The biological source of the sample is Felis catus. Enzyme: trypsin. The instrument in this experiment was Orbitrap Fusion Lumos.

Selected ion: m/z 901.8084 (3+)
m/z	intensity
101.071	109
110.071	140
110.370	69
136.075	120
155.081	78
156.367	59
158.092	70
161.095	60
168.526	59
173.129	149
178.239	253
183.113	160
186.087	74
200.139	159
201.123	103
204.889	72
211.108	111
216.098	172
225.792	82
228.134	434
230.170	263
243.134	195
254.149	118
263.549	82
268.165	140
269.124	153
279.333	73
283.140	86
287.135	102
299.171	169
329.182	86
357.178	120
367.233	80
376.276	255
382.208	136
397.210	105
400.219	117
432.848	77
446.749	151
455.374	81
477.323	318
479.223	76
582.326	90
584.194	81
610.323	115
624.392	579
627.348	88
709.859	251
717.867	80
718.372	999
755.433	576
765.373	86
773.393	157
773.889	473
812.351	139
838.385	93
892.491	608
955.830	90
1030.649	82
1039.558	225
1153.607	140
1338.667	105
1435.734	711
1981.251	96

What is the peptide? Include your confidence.
LNATNIELATVQPGQNFHMFTK[+229.1629]
Assignment confidence: 99%

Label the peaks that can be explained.
y1 at 376.276, y2 at 477.323, y3 at 624.392, y4 at 755.433, y5 at 892.491, y5^2 at 446.749, y6 at 1039.558, y7 at 1153.607, y10 at 1435.734, y10^2 at 718.372, b2 at 228.134, b3 at 299.171, b4 at 400.219, b6 at 627.348, y10-NH3^2 at 709.859, y11-H2O^2 at 773.393, y11-NH3^2 at 773.889, b2-NH3 at 211.108, b4-H2O at 382.208, b6-NH3 at 610.323, a2 at 200.139, internal PG at 155.081, internal NA-CO at 158.092, internal TV-CO at 173.129, internal TV-H2O at 183.113, internal NA at 186.087, internal TV at 201.123, internal TN at 216.098, internal IE at 243.134, internal NAT-H2O at 269.124, internal QPG at 283.140, internal NAT at 287.135, internal TNI at 329.182, internal NIE at 357.178, imm Q at 101.071, imm H at 110.071, intact tag at 230.170